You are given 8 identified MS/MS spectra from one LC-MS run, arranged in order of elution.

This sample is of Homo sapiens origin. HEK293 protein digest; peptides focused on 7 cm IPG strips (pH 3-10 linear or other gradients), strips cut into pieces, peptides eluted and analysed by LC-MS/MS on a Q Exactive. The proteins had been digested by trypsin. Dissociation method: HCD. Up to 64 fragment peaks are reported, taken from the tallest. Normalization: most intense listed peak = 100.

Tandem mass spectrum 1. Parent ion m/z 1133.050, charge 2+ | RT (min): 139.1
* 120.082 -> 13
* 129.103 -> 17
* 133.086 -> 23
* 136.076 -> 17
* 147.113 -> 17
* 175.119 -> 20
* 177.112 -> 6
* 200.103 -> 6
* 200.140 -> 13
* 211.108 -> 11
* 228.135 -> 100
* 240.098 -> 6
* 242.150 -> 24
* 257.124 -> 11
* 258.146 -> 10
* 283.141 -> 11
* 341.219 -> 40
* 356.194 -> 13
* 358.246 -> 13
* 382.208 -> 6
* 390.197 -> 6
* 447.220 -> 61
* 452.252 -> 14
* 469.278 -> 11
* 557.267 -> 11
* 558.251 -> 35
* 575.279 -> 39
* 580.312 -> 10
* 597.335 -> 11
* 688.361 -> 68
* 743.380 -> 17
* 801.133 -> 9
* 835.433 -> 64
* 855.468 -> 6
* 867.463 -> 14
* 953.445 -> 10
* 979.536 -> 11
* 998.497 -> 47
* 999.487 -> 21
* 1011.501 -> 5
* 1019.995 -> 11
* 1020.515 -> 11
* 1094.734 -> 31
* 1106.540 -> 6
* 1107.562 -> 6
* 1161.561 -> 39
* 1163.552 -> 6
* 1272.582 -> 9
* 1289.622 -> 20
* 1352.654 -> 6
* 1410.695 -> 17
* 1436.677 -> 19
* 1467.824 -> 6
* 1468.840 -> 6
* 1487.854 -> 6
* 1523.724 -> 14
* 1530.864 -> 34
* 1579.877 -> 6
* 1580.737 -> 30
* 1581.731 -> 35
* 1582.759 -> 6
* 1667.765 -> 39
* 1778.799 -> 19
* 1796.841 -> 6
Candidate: LNLQQSGSFQYYFLQGNEK selected as M+1
P(correct): 90%
PTMs: none; Backbone bonds with an ion: 16 of 18; From protein: Glycogen debranching enzyme (AGL, P35573); Position in protein: 83-101; Observed mass: 2264.085 Da (M+1 peak)
Peak assignments: imm F = 120.08, y1-H2O = 129.10, imm Y = 136.08, y1 = 147.11, a2 = 200.14, b2-NH3 = 211.11, b2 = 228.14, internal-LQ = 242.15, internal-QQ = 257.12, y2-H2O = 258.15, b3 = 341.22, internal-NLQ = 356.19, y3 = 390.20, y4 = 447.22, b4-NH3 = 452.25, b4 = 469.28, y5-H2O = 557.27, y5-NH3 = 558.25, y5 = 575.28, b5-NH3 = 580.31, b5 = 597.34, y6 = 688.36, y7 = 835.43, y16-H2O++ = 953.45, y8 = 998.50, y9 = 1161.56, y10-NH3 = 1272.58, y10 = 1289.62, y11 = 1436.68, y12 = 1523.72, y13 = 1580.74, y13 isotope = 1581.73, y14 = 1667.77, y15-NH3 = 1778.80

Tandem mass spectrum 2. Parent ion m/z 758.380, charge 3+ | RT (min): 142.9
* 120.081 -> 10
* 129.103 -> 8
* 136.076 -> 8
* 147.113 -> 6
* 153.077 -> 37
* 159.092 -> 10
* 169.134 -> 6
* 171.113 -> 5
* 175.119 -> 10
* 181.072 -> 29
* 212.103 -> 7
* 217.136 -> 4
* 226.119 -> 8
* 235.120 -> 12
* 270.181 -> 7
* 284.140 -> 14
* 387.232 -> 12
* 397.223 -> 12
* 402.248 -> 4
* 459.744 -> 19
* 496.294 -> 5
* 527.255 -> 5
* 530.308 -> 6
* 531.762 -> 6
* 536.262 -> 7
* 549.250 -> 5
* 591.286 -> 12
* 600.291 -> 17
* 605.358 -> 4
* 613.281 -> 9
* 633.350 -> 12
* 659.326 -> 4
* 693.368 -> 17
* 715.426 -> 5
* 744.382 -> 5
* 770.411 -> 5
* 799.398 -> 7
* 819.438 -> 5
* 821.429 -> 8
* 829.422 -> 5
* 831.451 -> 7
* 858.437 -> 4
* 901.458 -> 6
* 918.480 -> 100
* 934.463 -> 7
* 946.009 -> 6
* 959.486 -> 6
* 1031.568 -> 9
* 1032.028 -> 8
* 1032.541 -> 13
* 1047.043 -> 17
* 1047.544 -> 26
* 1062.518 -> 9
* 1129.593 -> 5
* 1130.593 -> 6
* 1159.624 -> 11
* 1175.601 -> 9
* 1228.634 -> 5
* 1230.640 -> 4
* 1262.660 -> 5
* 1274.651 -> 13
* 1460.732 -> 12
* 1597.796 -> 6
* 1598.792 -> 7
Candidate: (carb)-HPWIVHWDQLPQYQLNR
P(correct): 99%
PTMs: carbamylation on the N-terminus; Backbone bonds with an ion: 12 of 16; From protein: Ribosomal protein S6 kinase alpha-3 (RPS6KA3, P51812); Position in protein: 676-692; Observed mass: 2272.118 Da
Peak assignments: imm Y = 136.08, a1 = 153.08, imm W = 159.09, y1 = 175.12, b1 = 181.07, internal-PQ = 226.12, internal-PW = 284.14, internal-PWI = 397.22, y3 = 402.25, y7++ = 459.74, internal-PWIV = 496.29, y4 = 530.31, b9-NH3++ = 613.28, internal-PWIVH = 633.35, y5 = 693.37, y12++ = 799.40, y6 = 821.43, y7-NH3 = 901.46, y7 = 918.48, y8 = 1031.57, y16++ = 1047.04, y16++ isotope = 1047.54, y9 = 1159.62, y10 = 1274.65, y11 = 1460.73, y12 = 1597.80, y12 isotope = 1598.79

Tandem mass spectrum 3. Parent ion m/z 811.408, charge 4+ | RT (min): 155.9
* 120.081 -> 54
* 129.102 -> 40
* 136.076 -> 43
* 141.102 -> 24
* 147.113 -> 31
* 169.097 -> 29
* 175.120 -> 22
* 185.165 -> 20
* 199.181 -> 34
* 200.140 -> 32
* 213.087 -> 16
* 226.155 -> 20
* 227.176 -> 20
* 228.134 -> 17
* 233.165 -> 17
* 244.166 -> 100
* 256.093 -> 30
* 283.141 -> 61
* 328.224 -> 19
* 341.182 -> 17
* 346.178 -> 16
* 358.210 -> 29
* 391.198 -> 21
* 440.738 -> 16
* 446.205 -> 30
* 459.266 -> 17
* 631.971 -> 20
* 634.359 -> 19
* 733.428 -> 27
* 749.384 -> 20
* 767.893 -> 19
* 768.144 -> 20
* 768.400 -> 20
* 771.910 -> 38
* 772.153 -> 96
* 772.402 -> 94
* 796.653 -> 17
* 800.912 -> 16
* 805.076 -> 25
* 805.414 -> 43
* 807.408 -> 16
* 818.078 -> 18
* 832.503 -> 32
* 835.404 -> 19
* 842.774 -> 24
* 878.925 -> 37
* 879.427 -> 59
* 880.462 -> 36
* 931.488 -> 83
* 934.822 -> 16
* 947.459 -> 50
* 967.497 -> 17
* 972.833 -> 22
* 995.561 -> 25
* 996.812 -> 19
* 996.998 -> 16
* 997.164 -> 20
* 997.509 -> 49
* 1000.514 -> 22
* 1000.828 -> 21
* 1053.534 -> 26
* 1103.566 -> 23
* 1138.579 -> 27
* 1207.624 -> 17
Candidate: (carb)-DPANYILHAVLVHSGDNHGGHYVVYLNPK
P(correct): 99%
PTMs: carbamylation on the N-terminus; Backbone bonds with an ion: 20 of 28; From protein: Ubiquitin carboxyl-terminal hydrolase 7 (USP7, Q93009); Position in protein: 444-472; Observed mass: 3241.603 Da
Peak assignments: y1-H2O = 129.10, imm Y = 136.08, y1 = 147.11, y2-H2O = 226.16, y2 = 244.17, b2 = 256.09, internal-PAN = 283.14, y3-NH3 = 341.18, y3 = 358.21, internal-NYI = 391.20, internal-PANY = 446.21, y17+++ = 631.97, y5 = 634.36, y6 = 733.43, y13++ = 749.38, y22+++ = 805.08, y22+++ isotope = 805.41, b15-NH3++ = 807.41, y7 = 832.50, y15++ = 835.40, y23+++ = 842.77, y16++ = 878.93, y16++ isotope = 879.43, y24+++ = 880.46, y25+++ = 934.82, y17++ = 947.46, y26+++ = 972.83, y8 = 995.56, y18++ = 997.00, y19++ = 1053.53, y21++ = 1138.58

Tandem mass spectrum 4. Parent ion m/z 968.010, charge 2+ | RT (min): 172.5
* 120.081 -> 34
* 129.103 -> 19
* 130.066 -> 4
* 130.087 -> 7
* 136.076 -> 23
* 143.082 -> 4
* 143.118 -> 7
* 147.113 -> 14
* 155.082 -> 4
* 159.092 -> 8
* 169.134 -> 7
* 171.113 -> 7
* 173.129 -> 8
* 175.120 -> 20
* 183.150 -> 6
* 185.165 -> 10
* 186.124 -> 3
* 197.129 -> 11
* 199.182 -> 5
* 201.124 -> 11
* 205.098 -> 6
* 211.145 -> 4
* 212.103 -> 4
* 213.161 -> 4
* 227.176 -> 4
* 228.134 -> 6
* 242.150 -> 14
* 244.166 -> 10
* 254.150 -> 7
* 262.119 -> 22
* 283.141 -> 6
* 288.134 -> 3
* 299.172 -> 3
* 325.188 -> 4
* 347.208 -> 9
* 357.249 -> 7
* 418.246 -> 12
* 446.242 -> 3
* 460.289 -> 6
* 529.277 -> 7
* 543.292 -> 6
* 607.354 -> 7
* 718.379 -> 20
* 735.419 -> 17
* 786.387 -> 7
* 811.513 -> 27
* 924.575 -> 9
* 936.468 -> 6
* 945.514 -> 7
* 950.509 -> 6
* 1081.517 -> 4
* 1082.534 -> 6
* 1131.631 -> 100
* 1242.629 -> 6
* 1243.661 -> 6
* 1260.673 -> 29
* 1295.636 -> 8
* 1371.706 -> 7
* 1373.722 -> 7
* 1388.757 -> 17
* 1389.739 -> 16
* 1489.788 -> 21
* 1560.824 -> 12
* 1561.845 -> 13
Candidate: GFGLATQEPWIQFATIR
P(correct): 99%
PTMs: none; Backbone bonds with an ion: 10 of 16; From protein: ATP-binding cassette sub-family C member 10 (ABCC10, Q5T3U5); Position in protein: 665-681; Observed mass: 1934.005 Da
Peak assignments: imm F = 120.08, internal-GL-CO = 143.12, imm W = 159.09, internal-GL = 171.11, y1 = 175.12, b2 = 205.10, internal-IQ = 242.15, b3 = 262.12, a5 = 418.25, b5 = 446.24, y4 = 460.29, b6-H2O = 529.28, y5 = 607.35, y6 = 735.42, b8-H2O = 786.39, y9 = 1131.63, y10-NH3 = 1243.66, y10 = 1260.67, y11-NH3 = 1371.71, y12 = 1489.79, y13 = 1560.82

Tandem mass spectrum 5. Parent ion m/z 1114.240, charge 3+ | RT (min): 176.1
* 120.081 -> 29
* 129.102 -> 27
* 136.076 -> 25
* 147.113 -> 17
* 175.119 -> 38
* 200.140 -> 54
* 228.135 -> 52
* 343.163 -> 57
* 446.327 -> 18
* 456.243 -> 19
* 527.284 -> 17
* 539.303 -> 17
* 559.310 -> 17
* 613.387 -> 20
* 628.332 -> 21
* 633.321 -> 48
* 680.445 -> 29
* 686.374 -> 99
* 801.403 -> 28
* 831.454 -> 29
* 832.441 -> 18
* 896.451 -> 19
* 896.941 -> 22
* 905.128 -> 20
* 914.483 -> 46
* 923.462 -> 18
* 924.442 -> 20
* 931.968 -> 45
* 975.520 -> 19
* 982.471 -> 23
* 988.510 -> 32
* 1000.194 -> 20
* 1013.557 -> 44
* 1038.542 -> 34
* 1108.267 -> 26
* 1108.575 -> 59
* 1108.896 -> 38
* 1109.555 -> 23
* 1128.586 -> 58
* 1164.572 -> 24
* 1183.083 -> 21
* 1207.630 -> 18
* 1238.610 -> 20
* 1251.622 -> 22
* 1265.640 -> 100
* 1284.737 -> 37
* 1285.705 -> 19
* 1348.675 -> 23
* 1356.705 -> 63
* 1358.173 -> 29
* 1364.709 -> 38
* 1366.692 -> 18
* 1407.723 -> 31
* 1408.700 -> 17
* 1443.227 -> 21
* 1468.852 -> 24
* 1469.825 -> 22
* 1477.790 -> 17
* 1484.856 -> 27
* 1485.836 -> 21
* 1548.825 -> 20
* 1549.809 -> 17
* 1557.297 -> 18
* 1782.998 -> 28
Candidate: NIDLATPLHHTWTYQALVHDVLDFHLNR selected as M+1
P(correct): 90%
PTMs: none; Backbone bonds with an ion: 18 of 27; From protein: Sec1 family domain-containing protein 1 (SCFD1, Q8WVM8); Position in protein: 264-291; Observed mass: 3339.698 Da (M+1 peak)
Peak assignments: imm F = 120.08, imm Y = 136.08, y1 = 175.12, a2 = 200.14, b2 = 228.14, b3 = 343.16, b4 = 456.24, b5 = 527.28, y4 = 539.30, b6 = 628.33, y10++ = 633.32, y5 = 686.37, y6 = 801.40, b15++ = 896.45, y7 = 914.48, b16-NH3++ = 923.46, b16++ = 931.97, b9 = 975.52, b17++ = 988.51, y8 = 1013.56, y9 = 1128.59, y19++ = 1183.08, y20++ = 1251.62, y10 = 1265.64, y22++ = 1356.71, y11 = 1364.71, y12 = 1477.79, y13 = 1548.83

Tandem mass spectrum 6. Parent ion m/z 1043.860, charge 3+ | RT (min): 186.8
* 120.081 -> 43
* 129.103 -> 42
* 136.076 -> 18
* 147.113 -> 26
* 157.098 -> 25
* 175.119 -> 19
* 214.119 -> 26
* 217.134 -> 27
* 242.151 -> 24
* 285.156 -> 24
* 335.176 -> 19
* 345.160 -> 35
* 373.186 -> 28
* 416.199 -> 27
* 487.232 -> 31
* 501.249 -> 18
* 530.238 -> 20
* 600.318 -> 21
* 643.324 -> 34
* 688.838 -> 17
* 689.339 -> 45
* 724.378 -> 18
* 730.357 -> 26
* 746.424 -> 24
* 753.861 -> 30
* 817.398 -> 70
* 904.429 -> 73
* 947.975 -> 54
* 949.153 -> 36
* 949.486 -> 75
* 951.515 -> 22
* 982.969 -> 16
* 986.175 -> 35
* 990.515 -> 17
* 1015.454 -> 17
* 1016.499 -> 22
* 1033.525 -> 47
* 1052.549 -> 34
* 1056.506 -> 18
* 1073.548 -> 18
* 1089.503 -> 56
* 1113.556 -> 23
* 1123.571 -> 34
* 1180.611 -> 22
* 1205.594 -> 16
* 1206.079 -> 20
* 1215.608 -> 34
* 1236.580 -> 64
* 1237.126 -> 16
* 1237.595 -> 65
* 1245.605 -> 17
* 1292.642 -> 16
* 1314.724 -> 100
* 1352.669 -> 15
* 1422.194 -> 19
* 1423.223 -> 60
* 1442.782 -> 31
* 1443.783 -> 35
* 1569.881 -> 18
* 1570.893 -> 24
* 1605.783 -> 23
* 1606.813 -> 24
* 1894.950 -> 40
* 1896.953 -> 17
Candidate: (carb)-IQPFQNLTLHPASSSLHYSLQLFEGMK
P(correct): 90%
PTMs: carbamylation on the N-terminus; Backbone bonds with an ion: 12 of 26; From protein: Branched-chain-amino-acid aminotransferase, mitochondrial (BCAT2, O15382); Position in protein: 80-106; Observed mass: 3128.558 Da
Peak assignments: imm F = 120.08, a1 = 129.10, imm Y = 136.08, y1 = 147.11, b1 = 157.10, b2 = 285.16, y3 = 335.18, internal-QPF = 373.19, internal-PFQN = 487.23, internal-QPFQ = 501.25, internal-PFQNL = 600.32, y6 = 724.38, y17++ = 947.98, y25+++ = 949.15, b17-NH3++ = 949.49, y18++ = 1016.50, y9 = 1052.55, y20++ = 1123.57, y10 = 1215.61, y22++ = 1237.13, y23-NH3++ = 1292.64, y11 = 1352.67, y25++ = 1423.22, y17 = 1894.95

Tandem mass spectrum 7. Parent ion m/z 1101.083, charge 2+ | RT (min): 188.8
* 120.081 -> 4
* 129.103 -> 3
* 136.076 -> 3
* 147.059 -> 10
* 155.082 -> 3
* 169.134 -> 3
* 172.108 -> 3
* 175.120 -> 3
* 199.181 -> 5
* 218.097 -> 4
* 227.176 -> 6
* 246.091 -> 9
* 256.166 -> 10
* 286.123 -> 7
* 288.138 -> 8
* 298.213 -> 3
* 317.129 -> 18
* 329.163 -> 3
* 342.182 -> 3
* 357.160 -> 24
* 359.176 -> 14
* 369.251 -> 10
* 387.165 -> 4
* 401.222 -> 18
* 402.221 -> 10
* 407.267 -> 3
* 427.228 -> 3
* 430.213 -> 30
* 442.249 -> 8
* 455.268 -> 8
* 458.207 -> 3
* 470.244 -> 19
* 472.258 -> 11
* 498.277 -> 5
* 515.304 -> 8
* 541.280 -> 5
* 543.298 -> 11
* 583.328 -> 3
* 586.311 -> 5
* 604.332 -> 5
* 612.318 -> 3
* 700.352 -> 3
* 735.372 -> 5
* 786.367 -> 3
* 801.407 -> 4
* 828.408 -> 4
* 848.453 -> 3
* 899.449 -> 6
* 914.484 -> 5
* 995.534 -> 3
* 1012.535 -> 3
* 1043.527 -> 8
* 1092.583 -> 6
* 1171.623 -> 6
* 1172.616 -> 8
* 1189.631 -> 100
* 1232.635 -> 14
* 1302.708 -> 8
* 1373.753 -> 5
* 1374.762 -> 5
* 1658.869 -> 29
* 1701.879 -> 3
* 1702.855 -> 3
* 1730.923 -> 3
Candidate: (carb)-ILMAAPGMAIPPFIMNTLEK
P(correct): 98%
PTMs: carbamylation on the N-terminus; Backbone bonds with an ion: 11 of 19; From protein: Sideroflexin-1 (SFXN1, Q9H9B4); Position in protein: 234-253; Observed mass: 2200.151 Da
Peak assignments: imm F = 120.08, a1 = 129.10, internal-PG = 155.08, internal-MN-CO = 218.10, internal-MN = 246.09, internal-PGM = 286.12, internal-PPF = 342.18, internal-APGM = 357.16, internal-IMN = 359.18, b3 = 401.22, internal-IPPF = 455.27, internal-PGMAI = 470.24, b4 = 472.26, a5 = 515.30, b5 = 543.30, internal-PPFIM = 586.31, y5 = 604.33, internal-PPFIMN = 700.35, y6 = 735.37, b8 = 828.41, y7 = 848.45, b9 = 899.45, y8 = 995.53, b10 = 1012.54, y9 = 1092.58, y10-H2O = 1171.62, y10 = 1189.63, y11 = 1302.71, y12 = 1373.75, y12 isotope = 1374.76, y15 = 1658.87

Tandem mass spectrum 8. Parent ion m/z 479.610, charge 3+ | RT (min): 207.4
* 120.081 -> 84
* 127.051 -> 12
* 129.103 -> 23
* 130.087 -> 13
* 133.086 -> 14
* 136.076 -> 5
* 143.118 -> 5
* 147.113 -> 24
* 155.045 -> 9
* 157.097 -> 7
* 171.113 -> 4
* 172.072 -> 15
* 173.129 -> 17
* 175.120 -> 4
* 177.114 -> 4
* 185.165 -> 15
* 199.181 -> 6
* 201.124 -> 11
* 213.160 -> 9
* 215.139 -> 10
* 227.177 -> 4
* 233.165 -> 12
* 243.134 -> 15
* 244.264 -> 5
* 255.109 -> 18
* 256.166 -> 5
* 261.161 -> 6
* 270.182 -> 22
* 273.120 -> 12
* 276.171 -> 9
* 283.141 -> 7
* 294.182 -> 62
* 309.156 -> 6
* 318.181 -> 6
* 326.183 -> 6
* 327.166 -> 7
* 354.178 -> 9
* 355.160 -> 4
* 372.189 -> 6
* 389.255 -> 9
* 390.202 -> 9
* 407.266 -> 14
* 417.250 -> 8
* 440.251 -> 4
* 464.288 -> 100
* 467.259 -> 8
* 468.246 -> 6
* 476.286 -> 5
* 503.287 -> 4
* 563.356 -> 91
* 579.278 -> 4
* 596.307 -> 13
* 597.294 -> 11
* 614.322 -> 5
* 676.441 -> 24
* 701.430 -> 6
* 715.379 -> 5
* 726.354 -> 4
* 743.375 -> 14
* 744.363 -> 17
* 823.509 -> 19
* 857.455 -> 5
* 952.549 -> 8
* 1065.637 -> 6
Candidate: GNTVLEFLVGLFK
P(correct): 99%
PTMs: none; Backbone bonds with an ion: 11 of 12; From protein: Dihydroxyacetone phosphate acyltransferase (GNPAT, O15228); Position in protein: 562-574; Observed mass: 1435.808 Da
Peak assignments: imm F = 120.08, y1-H2O = 129.10, y1-NH3 = 130.09, internal-GL-CO = 143.12, y1 = 147.11, b2-NH3 = 155.05, internal-VG = 157.10, internal-GL = 171.11, b2 = 172.07, internal-TV-CO = 173.13, internal-VL-CO = 185.17, internal-TV = 201.12, internal-VL = 213.16, internal-LE-CO = 215.14, internal-FL-CO = 233.17, internal-LE = 243.13, b3-H2O = 255.11, internal-FL = 261.16, internal-LVG = 270.18, b3 = 273.12, y2-H2O = 276.17, y2 = 294.18, internal-GLF = 318.18, b4-H2O = 354.18, b4-NH3 = 355.16, b4 = 372.19, y3-H2O = 389.26, internal-LEF = 390.20, y3 = 407.27, internal-FLVG = 417.25, y4 = 464.29, b5-H2O = 467.26, b5-NH3 = 468.25, internal-LEFL = 503.29, y5 = 563.36, b6-H2O = 596.31, b6-NH3 = 597.29, y6 = 676.44, b7-H2O = 743.38, b7-NH3 = 744.36, y7 = 823.51, y8 = 952.55, y9 = 1065.64